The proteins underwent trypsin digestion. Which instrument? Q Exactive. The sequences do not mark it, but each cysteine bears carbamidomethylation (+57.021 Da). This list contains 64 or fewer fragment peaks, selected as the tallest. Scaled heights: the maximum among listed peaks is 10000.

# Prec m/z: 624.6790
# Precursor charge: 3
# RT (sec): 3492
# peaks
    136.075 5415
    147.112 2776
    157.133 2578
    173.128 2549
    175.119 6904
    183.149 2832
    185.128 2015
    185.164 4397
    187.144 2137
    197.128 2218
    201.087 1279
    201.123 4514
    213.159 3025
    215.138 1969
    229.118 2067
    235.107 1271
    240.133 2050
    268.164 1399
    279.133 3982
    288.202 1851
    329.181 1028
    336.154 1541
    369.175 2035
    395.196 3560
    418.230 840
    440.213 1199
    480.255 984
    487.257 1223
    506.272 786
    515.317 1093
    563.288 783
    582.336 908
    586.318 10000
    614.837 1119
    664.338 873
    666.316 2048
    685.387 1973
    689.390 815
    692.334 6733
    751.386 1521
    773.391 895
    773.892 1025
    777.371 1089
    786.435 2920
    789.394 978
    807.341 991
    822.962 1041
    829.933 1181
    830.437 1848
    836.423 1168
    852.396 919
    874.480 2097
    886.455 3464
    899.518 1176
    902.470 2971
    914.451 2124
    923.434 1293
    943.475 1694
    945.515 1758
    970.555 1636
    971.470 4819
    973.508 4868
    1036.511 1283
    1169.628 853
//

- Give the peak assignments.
  y1 +K 147.112
y4 +AEA 418.230
y6 +PA 586.318
y7 +V 685.387
y8 +T 786.435
y9 +I 899.518
y10 +A 970.555
b4 506.272
b5 +G 563.288
b6 +E 692.334
b7 +P 789.394
b7(2+) 395.196
b8 +I 902.470
b9 +A 973.508
b9(2+) 487.257
y2-NH3 201.123
y3-H2O 329.181
y12-NH3(2+) 582.336
b11-H2O 1169.628
a6 664.338
a8 874.480
a9 945.515
internal PAA 240.133
internal VPA 268.164
internal PAAE 369.175
internal PAAEA 440.213

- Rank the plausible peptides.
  {"FRTTGEPIAITVPAAEAK": 0.99}

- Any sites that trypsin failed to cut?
  The count is 1, after R2.